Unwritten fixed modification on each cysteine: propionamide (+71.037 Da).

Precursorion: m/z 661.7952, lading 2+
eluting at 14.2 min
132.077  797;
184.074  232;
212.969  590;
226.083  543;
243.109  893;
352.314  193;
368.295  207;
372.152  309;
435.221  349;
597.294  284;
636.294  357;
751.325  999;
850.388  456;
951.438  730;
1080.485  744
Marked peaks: b2-NH3 226.08, b2 243.11, b3 372.15, y6 636.29, y7 751.33, y8 850.39, y9 951.44, y10 1080.49
Assignment: NQETVDTESSGR [probable]
Chemical formula: C50H83N17O25
Calculated monoisotopic mass: 1321.5746 Da
Error: +0.9 ppm
Share of listed intensity explained: 65%
Cleavages seen: 5 of 11
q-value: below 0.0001
Taxon: Bos taurus
Order not shown by the fragments: N1-Q2, T7-R12

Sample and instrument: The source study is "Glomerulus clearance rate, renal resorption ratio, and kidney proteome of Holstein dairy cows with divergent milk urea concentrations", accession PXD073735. The sample was obtained from Bos taurus. Sample conditions: strain: German Holstein; material: kidney cortex and medulla; medium: total mixed ration, 15% crude protein. Protease for the digest: trypsin. MS/MS acquired on Q Exactive HF.